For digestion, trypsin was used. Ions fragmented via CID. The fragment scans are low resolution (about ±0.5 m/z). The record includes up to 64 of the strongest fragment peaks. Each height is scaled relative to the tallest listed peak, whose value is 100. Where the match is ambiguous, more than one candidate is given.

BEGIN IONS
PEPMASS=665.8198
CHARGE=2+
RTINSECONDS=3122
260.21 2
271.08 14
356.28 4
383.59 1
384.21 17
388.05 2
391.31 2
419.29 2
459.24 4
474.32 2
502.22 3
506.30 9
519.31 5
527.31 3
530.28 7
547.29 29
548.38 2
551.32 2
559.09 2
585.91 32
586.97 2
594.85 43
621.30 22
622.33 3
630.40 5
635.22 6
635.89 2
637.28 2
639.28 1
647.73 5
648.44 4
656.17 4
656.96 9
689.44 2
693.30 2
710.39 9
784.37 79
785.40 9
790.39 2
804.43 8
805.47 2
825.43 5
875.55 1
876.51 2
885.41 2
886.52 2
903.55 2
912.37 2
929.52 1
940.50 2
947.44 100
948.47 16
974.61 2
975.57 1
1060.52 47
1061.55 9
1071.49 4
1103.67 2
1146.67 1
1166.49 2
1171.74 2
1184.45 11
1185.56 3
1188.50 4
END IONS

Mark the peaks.
- 260.21: y2
- 271.08: b3
- 356.28: a4
- 384.21: b4
- 474.32: y7²⁺
- 506.30: y4
- 519.31: a5
- 530.28: b5-NH3
- 547.29: b5
- 548.38: b5+i
- 585.91: y9-H2O²⁺
- 594.85: y9²⁺
- 621.30: y5
- 622.33: y5+i
- 630.40: y10²⁺
- 656.96: p-H2O²⁺
- 710.39: b6
- 784.37: y6
- 785.40: y6+i
- 825.43: b7
- 947.44: y7
- 948.47: y7+i
- 1060.52: y8
- 1061.55: y8+i
- 1071.49: b9
- 1184.45: b10
- 1185.56: b10+i
- 1188.50: y9

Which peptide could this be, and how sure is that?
{"AAQLYYDDMLK": "confident"}